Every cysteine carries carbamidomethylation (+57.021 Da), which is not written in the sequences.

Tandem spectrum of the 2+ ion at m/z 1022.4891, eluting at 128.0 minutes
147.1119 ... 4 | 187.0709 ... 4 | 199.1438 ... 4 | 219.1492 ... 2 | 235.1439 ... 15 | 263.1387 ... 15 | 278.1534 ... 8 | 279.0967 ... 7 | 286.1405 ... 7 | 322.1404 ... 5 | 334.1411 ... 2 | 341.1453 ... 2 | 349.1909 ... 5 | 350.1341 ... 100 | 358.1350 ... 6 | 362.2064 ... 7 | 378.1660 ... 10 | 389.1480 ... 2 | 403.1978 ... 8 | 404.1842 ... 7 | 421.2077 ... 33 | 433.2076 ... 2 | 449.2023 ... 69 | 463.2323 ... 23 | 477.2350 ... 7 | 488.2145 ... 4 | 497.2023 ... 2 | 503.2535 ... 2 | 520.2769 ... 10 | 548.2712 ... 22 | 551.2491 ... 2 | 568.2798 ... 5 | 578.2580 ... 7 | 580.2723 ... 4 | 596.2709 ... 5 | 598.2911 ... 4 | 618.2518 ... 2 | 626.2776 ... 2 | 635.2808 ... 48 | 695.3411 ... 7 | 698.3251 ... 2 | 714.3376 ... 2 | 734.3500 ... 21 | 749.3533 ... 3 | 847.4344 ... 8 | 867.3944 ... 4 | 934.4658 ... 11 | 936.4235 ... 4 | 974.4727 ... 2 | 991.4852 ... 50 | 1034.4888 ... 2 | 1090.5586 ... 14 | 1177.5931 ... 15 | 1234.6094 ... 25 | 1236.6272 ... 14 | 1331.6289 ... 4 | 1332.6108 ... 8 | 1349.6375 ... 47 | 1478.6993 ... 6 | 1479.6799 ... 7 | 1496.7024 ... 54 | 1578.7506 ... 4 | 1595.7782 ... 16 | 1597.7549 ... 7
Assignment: ADYVVFN[Deamidated]GSVGSLVGDNAMK (99%)
Error: +0.9 ppm | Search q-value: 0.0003 | Protein's organism: Bdellovibrio bacteriovorus | Measured neutral mass: 2042.964 Da | Order not shown by the fragments: A1-D2
What each peak is: 350.13 [b3] | 449.20 [b4] | 1496.70 [y15] | 991.49 [y10] | 635.28 [y6] | 1349.64 [y14] | 421.21 [a4] | 1234.61 [y13] | 463.23 [y4] | 548.27 [b5] | 734.35 [y7] | 1595.78 [y16] | 235.14 [int(YV-CO)] | 1177.59 [y12] | 263.14 [int(YV)] | 1090.56 [y11] | 934.47 [y9] | 378.17 [int(DYV)] | 520.28 [a5] | 847.43 [y8] | 1332.61 [y14-NH3] | 278.15 [y2] | 695.34 [b6] | 477.24 [int(DYVV)] | 362.21 [int(YVV)] | 578.26 [y5] | 1479.68 [y15-NH3] | 279.10 [int(DY)] | 358.14 [int(GDNA)] | 1478.70 [y15-H2O] | 349.19 [y3] | 322.14 [a3] | 1578.75 [y16-NH3] | 199.14 [int(VV)] | 187.07 [b2] | 1331.63 [y14-H2O] | 147.11 [y1] | 867.39 [b8] | 618.25 [y6-NH3]

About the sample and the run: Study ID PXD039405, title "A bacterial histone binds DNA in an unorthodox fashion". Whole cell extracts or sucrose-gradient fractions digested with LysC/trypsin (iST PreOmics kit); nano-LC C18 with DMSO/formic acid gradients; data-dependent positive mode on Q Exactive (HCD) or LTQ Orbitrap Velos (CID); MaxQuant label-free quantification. Sample details: organism: Bdellovibrio bacteriovorus; material: cells; extract: whole cell extract; method: Q Exactive, HCD, 120 min gradient. Enzymatic digestion was performed using trypsin. The fragmentation method was HCD.